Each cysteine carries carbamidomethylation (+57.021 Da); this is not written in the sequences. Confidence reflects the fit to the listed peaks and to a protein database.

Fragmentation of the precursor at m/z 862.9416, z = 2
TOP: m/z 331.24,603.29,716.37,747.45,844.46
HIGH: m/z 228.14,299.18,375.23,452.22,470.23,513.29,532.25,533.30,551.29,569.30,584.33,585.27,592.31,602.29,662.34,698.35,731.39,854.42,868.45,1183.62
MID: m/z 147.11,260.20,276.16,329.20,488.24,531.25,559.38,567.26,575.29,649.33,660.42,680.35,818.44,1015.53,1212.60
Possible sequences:
  INAENPAFHFAPSPGR | confident, 99%
Modified residues: none | Calculated mass: 1723.8431 Da | Precursor error: +14.8 ppm | Bond coverage: 9 of 15 | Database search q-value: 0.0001 | Taxon: Carnobacterium maltaromaticum | Residues whose order the peaks leave open: I1-N2, P6-A7, F10-A11, P12-S13, P14-R16
Fragment ions: 228.14 is b2 | 299.18 is b3 | 329.20 is y3 | 513.29 is y5 | 592.31 is y11 2+ | 649.33 is y12 2+ | 731.39 is y7 | 854.42 is prec-NH3 2+ | 868.45 is y8 | 1015.53 is y9 | 1183.62 is y11 | 1212.60 is b11

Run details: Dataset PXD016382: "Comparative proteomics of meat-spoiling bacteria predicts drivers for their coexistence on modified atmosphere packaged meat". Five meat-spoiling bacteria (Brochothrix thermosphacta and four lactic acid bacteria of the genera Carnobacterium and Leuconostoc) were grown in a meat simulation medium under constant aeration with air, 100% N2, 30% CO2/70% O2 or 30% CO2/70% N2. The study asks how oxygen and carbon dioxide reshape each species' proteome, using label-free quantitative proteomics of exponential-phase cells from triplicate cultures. Experimental condition: material: bacterial cells; medium: meat simulation medium; time: exponential growth phase. Enzymatic digestion was performed using trypsin. Run on Q Exactive HF-X, fragmented with HCD.